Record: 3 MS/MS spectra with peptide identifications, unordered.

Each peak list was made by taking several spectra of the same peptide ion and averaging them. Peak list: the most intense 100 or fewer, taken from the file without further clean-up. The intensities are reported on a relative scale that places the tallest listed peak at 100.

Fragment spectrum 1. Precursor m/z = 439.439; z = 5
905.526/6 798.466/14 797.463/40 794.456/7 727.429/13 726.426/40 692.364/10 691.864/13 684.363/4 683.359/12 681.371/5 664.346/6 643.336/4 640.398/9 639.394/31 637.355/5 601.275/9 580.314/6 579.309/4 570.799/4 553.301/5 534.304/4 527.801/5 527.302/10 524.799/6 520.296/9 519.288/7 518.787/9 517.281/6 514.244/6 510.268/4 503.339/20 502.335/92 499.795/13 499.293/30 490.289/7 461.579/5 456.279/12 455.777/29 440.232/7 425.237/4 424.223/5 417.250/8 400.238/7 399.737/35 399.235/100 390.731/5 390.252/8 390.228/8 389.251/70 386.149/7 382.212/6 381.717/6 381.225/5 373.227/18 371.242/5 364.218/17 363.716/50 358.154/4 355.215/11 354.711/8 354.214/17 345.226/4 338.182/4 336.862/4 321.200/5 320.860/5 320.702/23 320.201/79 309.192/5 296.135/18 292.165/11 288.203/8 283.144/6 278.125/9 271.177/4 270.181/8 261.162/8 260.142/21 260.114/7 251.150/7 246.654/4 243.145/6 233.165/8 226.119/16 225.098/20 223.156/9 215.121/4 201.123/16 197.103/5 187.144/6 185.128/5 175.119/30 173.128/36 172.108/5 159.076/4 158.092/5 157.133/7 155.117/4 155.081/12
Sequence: MKLFYKPGAC[+57.0215]SLASHITLR
Match probability: 99%
Ions assigned:
* 175.119 = y1
* 288.203 = y2
* 389.251 = y3
* 502.335 = y4
* 639.394 = y5
* 320.201 = y5++
* 726.426 = y6
* 363.716 = y6++
* 797.463 = y7
* 399.235 = y7++
* 455.777 = y8++
* 499.293 = y9++
* 579.309 = y10++
* 643.336 = y12++
* 691.864 = y13++
* 461.579 = y13+++
* 260.142 = b2
* 373.227 = b3
* 520.296 = b4
* 683.359 = b5
* 518.787 = b9++
* 158.092 = y1-NH3
* 271.177 = y2-NH3
* 371.242 = y3-H2O
* 390.228 = y7-H2O++
* 490.289 = y9-H2O++
* 570.799 = y10-NH3++
* 510.268 = b9-NH3++
* 155.081 = internal PG
* 157.133 = internal LA-CO
* 159.076 = internal AS
* 173.128 = internal SL-CO
* 185.128 = internal LA
* 197.103 = internal SH-CO
* 201.123 = internal SL
* 223.156 = internal HI-CO
* 225.098 = internal SH
* 226.119 = internal PGA
* 233.165 = internal LF-CO
* 251.150 = internal HI
* 261.162 = internal LF
* 278.125 = internal ASH-H2O
* 292.165 = internal YK
* 296.135 = internal ASH
* 338.182 = internal SHI
* 354.214 = internal KPGA
* 386.149 = internal PGAC[+57.0215]
* 424.223 = internal LFY
* 320.702 = y5++ iso1
* 321.200 = y5++ iso2
* 364.218 = y6++ iso1
* 390.252 = y3 iso1
* 390.731 = y7-H2O++ iso1
* 399.737 = y7++ iso1
* 400.238 = y7++ iso2
* 456.279 = y8++ iso1
* 499.795 = y9++ iso1
* 503.339 = y4 iso1
* 519.288 = b9++ iso1
* 640.398 = y5 iso1
* 684.363 = b5 iso1
* 692.364 = y13++ iso1
* 727.429 = y6 iso1
* 798.466 = y7 iso1

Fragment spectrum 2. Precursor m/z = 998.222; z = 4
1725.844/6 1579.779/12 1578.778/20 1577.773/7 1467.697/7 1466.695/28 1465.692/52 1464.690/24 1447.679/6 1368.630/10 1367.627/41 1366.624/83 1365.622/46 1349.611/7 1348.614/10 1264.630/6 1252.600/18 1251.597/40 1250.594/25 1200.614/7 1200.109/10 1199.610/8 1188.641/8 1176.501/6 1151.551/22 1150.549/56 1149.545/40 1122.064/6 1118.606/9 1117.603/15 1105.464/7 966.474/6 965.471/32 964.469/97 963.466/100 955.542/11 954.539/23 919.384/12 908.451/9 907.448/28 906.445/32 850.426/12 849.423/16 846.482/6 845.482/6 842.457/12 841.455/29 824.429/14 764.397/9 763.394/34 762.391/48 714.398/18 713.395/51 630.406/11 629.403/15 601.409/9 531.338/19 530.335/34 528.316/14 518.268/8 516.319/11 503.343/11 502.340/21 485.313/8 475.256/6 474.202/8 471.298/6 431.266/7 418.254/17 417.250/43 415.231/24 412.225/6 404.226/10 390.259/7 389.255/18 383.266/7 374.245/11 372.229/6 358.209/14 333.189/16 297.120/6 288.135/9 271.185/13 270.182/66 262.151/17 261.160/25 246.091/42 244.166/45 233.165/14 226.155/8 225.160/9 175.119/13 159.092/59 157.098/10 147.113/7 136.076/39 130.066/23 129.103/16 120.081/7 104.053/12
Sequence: MNIDTDTQWATWEGVLNYYKENEAYLQGQLGNPK
Match probability: 99%
Ions assigned:
* 147.113 = y1
* 244.166 = y2
* 358.209 = y3
* 415.231 = y4
* 528.316 = y5
* 713.395 = y7
* 841.455 = y8
* 954.539 = y9
* 1117.603 = y10
* 1188.641 = y11
* 1199.610 = y21++
* 965.471 = y33++++
* 246.091 = b2
* 474.202 = b4
* 919.384 = b8
* 1105.464 = b9
* 1176.501 = b10
* 129.103 = y1-H2O
* 226.155 = y2-H2O
* 824.429 = y8-NH3
* 270.182 = internal GVL
* 104.053 = immonium M
* 136.076 = immonium Y
* 159.092 = immonium W
* 271.185 = internal GVL iso1
* 714.398 = y7 iso1
* 842.457 = y8 iso1
* 955.542 = y9 iso1
* 1118.606 = y10 iso1
* 1200.109 = y21++ iso1
* 1200.614 = y21++ iso2

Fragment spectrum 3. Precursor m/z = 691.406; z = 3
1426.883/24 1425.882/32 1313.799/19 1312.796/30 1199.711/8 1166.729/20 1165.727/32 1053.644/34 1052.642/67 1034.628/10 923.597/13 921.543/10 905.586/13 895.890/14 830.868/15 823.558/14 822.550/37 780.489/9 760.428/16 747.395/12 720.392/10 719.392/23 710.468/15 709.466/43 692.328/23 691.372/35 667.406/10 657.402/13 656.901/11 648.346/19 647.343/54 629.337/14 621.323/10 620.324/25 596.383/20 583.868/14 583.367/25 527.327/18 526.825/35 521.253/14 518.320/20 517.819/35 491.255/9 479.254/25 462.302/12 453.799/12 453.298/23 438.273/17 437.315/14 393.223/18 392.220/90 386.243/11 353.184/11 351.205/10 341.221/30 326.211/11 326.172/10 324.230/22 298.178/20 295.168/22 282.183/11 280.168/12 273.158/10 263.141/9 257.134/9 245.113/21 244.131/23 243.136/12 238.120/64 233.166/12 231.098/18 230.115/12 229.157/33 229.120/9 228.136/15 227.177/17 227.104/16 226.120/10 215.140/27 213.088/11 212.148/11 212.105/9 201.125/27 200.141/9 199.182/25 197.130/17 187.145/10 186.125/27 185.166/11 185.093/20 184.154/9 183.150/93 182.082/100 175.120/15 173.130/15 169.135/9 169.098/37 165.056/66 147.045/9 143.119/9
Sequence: LSGKPLLLTELFLPASPLY
Match probability: 99%
Ions assigned:
* 182.082 = y1
* 295.168 = y2
* 392.220 = y3
* 479.254 = y4
* 647.343 = y6
* 760.428 = y7
* 201.125 = b2
* 386.243 = b4
* 596.383 = b6
* 709.466 = b7
* 822.550 = b8
* 923.597 = b9
* 462.302 = b9++
* 1052.642 = b10
* 526.825 = b10++
* 1165.727 = b11
* 583.367 = b11++
* 1312.796 = b12
* 656.901 = b12++
* 1425.882 = b13
* 629.337 = y6-H2O
* 905.586 = b9-H2O
* 453.298 = b9-H2O++
* 1034.628 = b10-H2O
* 517.819 = b10-H2O++
* 173.130 = a2
* 169.098 = internal PA
* 185.093 = internal SP
* 186.125 = internal GK
* 187.145 = internal LT-CO
* 197.130 = internal LT-H2O
* 199.182 = internal LL-CO
* 213.088 = internal TE-H2O
* 215.140 = internal LT
* 227.177 = internal LL
* 231.098 = internal TE
* 243.136 = internal EL
* 273.158 = internal SGK
* 280.168 = internal SPL-H2O
* 282.183 = internal LPA
* 298.178 = internal SPL
* 324.230 = internal PLL
* 353.184 = internal PASP
* 437.315 = internal PLLL
* 491.255 = internal TELF
* 667.406 = internal PLLLTE
* 393.223 = y3 iso1
* 453.799 = b9-H2O++ iso1
* 518.320 = b10-H2O++ iso1
* 527.327 = b10++ iso1
* 583.868 = b11++ iso1
* 648.346 = y6 iso1
* 657.402 = b12++ iso1
* 710.468 = b7 iso1
* 823.558 = b8 iso1
* 1053.644 = b10 iso1
* 1166.729 = b11 iso1
* 1313.799 = b12 iso1
* 1426.883 = b13 iso1

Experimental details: The biological material was derived from Escherichia coli. The experiment used HCD for fragmentation.